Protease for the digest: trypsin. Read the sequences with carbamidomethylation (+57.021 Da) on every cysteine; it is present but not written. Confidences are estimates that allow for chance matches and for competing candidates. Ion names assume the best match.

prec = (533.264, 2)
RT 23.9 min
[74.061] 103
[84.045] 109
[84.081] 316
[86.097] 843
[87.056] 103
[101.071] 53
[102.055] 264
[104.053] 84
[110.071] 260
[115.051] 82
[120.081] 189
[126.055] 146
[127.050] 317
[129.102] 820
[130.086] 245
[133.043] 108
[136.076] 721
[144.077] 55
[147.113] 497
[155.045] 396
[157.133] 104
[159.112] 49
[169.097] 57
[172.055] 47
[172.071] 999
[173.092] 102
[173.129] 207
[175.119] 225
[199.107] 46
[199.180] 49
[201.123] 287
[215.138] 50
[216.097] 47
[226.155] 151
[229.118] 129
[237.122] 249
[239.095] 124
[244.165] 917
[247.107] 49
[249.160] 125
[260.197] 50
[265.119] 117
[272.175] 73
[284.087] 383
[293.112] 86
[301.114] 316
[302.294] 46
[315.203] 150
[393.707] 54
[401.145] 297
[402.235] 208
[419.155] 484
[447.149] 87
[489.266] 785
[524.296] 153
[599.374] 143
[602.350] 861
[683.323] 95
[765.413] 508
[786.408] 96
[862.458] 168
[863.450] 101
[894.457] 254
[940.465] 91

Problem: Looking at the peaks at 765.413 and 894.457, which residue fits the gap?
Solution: gap=129.044; residue=glutamate (E); residue mass=129.043

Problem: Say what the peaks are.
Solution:
ion	m/z
y1 +K	147.113
y2 +P	244.165
y3 +A	315.203
y4 +S	402.235
y5 +S	489.266
y6 +L	602.350
y7 +Y	765.413
y8 +E	894.457
b2 +GN	172.071
b3 +E	301.114
y1-18	129.102
y1-17	130.086
y2-18	226.155
b2-17	155.045
b3-17	284.087
b4-17	447.149
a2	144.077
internal-AP	169.097
internal-LS-28	173.129
internal-LS	201.123
internal-EY-28	265.119
internal-EY	293.112
Imm-E-18	84.045
Imm-K-17	84.081
Imm-L/I	86.097
Imm-N	87.056
Imm-E	102.055
Imm-Y	136.076

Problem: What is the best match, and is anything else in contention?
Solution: GNEYLSSAPK, secure

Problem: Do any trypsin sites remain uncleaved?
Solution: Zero.